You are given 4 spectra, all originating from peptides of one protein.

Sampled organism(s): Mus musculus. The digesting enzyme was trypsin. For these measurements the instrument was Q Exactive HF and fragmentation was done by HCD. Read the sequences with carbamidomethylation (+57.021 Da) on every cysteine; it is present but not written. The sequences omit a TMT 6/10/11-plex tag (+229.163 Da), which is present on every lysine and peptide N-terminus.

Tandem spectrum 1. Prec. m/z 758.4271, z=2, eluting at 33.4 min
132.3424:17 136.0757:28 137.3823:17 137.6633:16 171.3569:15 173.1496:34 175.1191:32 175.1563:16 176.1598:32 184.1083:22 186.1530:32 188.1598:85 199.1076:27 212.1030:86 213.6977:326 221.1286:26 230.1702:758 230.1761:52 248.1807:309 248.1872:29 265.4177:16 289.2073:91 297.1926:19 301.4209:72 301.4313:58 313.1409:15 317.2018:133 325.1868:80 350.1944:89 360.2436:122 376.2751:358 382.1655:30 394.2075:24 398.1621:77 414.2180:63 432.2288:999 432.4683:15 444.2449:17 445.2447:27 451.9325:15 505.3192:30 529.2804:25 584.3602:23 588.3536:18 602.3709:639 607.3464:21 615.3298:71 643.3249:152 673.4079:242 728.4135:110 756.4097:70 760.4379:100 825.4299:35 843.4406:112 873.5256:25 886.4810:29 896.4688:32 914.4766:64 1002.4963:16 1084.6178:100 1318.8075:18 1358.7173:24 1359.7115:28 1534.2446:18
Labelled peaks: 432.2288 b2, 230.1702 cleaved tag, 602.3709 y3, 376.2751 y1, 673.4079 y4, 643.3249 b4, 317.2018 b1, 843.4406 b6, 728.4135 a5, 760.4379 y5, 1084.6178 y8, 289.2073 a1, 212.1030 int(PN), 325.1868 int(PNL), 615.3298 a4, 756.4097 b5, 914.4766 b7, 414.2180 b2-H2O, 825.4299 b6-H2O, 896.4688 b7-H2O, 505.3192 y2, 886.4810 a7, 529.2804 b3, 873.5256 y6, 584.3602 y3-H2O, 184.1083 int(PN-CO)
ID: SDPNLSAPEK [0.99]

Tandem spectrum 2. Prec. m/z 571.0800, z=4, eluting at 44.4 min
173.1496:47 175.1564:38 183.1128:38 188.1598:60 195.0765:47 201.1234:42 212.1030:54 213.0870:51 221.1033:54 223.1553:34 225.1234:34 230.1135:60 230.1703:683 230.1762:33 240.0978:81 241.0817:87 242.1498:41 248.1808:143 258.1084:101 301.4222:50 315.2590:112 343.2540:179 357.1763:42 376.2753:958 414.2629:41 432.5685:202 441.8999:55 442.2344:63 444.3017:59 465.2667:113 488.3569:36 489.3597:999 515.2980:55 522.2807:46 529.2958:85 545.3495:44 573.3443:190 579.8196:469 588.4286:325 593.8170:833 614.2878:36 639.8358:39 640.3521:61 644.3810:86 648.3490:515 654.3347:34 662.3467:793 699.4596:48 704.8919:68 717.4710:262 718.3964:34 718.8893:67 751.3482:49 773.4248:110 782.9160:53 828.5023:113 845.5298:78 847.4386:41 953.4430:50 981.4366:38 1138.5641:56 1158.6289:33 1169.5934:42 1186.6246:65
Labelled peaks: 489.3597 y2, 376.2753 y1, 593.8170 b8++, 662.3467 b9++, 230.1703 cleaved tag, 588.4286 y3, 717.4710 y4, 573.3443 b3, 343.2540 b1, 828.5023 y5-NH3, 465.2667 b6++, 315.2590 a1, 773.4248 b5, 258.1084 int(QE), 644.3810 b4, 529.2958 b7++, 240.0978 int(QE-H2O), 845.5298 y5, 718.8893 b10++, 1186.6246 b8, 442.2344 b9+++ iso1, 230.1135 int(QE-CO), 444.3017 b2, 441.8999 b9+++, 782.9160 b11++, 699.4596 y4-H2O, 522.2807 b11+++, 545.3495 a3, 357.1763 int(QEV), 1169.5934 b8-NH3, 242.1498 int(IQ), 847.4386 b12++, 414.2629 y5-H2O++, 1158.6289 a8
ID: ITEAERQEHIQEVLK [0.99]

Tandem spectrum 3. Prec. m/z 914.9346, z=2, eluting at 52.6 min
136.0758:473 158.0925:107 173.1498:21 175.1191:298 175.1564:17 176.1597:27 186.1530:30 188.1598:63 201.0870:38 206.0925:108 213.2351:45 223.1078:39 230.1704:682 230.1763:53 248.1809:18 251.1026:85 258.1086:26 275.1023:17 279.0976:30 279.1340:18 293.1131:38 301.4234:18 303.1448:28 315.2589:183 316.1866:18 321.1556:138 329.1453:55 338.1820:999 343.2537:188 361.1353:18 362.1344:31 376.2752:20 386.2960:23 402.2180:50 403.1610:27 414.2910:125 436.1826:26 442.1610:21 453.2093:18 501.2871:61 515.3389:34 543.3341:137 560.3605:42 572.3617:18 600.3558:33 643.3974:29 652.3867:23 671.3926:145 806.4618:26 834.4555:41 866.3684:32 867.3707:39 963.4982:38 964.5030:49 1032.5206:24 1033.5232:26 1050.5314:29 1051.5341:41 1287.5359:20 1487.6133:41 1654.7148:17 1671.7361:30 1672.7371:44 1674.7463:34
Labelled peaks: 338.1820 y2, 230.1704 cleaved tag, 136.0758 imm. Y, 175.1191 y1, 343.2537 b1, 315.2589 a1, 671.3926 b4, 321.1556 y2-NH3, 543.3341 b3, 414.2910 b2, 158.0925 y1-NH3, 251.1026 int(SY), 329.1453 int(AEQ), 834.4555 b5, 223.1078 int(SY-CO), 201.0870 int(AE), 293.1131 int(YE), 963.4982 b6, 515.3389 a3, 866.3684 y6, 279.0976 int(YD), 643.3974 a4, 1050.5314 b7, 436.1826 y3-NH3, 806.4618 a5, 258.1086 int(EQ), 1033.5232 b7-H2O iso1, 1032.5206 b7-H2O, 386.2960 a2, 442.1610 int(YYD), 453.2093 y3, 275.1023 int(YE-H2O)
ID: IAEQYESYYDYR [0.99]

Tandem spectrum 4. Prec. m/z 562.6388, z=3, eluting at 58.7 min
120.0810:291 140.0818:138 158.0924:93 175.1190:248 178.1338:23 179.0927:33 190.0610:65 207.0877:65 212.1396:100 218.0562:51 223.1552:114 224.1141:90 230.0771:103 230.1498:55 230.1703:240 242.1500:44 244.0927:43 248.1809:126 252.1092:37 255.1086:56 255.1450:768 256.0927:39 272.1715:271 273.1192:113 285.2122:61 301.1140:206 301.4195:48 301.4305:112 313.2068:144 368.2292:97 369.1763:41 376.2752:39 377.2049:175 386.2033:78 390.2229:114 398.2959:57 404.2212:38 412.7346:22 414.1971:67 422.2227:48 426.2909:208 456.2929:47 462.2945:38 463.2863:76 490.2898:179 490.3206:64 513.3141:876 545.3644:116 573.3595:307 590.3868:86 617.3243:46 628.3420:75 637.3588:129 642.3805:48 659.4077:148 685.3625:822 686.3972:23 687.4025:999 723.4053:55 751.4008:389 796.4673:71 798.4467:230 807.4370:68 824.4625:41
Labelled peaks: 687.4025 b4-CH4SO, 513.3141 y5, 685.3625 y7, 255.1450 y2-NH3, 751.4008 b4, 573.3595 b3-CH4SO, 120.0810 imm. F, 272.1715 y2, 175.1190 y1, 230.1703 cleaved tag, 798.4467 y8, 426.2909 b2-CH4SO, 301.1140 int(GDGA), 490.2898 b2, 377.2049 b1, 637.3588 b3, 230.0771 int(GDG), 368.2292 y3-NH3, 158.0924 y1-NH3, 224.1141 int(NH-CO), 628.3420 y6, 723.4053 a4, 456.2929 y4, 242.1500 int(GAL), 244.0927 int(DGA), 824.4625 b5-CH4SO, 462.2945 a2, 252.1092 int(NH)
ID: M(ox)LFNHIGDGALPR [0.99]

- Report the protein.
  Dedicator of cytokinesis protein 4 (Dock4, P59764).